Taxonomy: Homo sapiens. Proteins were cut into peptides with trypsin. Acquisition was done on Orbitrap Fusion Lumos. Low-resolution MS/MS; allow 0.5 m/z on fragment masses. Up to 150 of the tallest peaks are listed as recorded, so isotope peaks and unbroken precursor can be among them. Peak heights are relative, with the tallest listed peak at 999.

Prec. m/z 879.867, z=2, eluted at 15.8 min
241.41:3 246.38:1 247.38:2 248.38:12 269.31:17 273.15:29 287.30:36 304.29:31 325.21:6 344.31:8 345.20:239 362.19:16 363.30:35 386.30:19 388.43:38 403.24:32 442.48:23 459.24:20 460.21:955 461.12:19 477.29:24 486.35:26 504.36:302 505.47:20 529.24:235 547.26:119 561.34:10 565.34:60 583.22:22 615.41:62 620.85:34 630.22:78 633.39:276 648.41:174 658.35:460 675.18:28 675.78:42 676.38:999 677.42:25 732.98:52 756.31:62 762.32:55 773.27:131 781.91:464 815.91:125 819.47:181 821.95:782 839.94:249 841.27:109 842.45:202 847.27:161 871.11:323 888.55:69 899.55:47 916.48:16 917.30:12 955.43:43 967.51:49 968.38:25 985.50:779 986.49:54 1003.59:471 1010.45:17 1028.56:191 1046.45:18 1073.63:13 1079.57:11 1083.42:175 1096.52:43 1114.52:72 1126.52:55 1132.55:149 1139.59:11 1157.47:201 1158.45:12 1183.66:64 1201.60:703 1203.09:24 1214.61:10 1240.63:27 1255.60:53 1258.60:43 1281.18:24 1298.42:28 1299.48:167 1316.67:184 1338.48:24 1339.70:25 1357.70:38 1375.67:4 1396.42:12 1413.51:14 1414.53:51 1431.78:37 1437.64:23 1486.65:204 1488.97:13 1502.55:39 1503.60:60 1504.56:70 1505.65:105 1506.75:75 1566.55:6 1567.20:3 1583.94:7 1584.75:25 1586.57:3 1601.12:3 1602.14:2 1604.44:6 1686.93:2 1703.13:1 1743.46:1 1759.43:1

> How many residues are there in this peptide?
13 amino acid residues.

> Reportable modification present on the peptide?
Yes, it has a TMT 6/10/11-plex tag on the N-terminus and phosphorylation on S6.

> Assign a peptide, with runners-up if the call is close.
[+229.1629]-DDSEPS[+79.9663]GEETVER
Estimated probability: 90%
Runners-up: [+229.1629]-DDS[+79.9663]EPSGEETVER (confidence 10%)
Same sequence; the site is what is uncertain.

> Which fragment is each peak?
304.29 y2, 403.24 y3, 504.36 y4, 633.39 y5, 762.32 y6, 819.47 y7, 1083.42 y9, 1299.48 y11, 1414.53 y12, 345.20 b1, 460.21 b2, 547.26 b3, 676.38 b4, 773.27 b5, 1126.52 b8, 1255.60 b9, 1584.75 b12, 486.35 y4-H2O, 615.41 y5-H2O, 888.55 y8-H3PO4, 985.50 y9-H3PO4, 1114.52 y10-H3PO4, 1201.60 y11-H3PO4, 1316.67 y12-H3PO4, 529.24 b3-H2O, 658.35 b4-H2O, 756.31 b5-NH3, 842.45 b6-H3PO4, 899.55 b7-H3PO4, 1028.56 b8-H3PO4, 1157.47 b9-H3PO4, 1258.60 b10-H3PO4, 1338.48 b10-H2O, 1357.70 b11-H3PO4, 1437.64 b11-H2O, 1486.65 b12-H3PO4, 648.41 a4, 871.11 p-H2O 2+, 461.12 b2 iso1, 505.47 y4 iso1, 677.42 b4 iso1, 1158.45 b9-H3PO4 iso1

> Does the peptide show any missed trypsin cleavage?
None.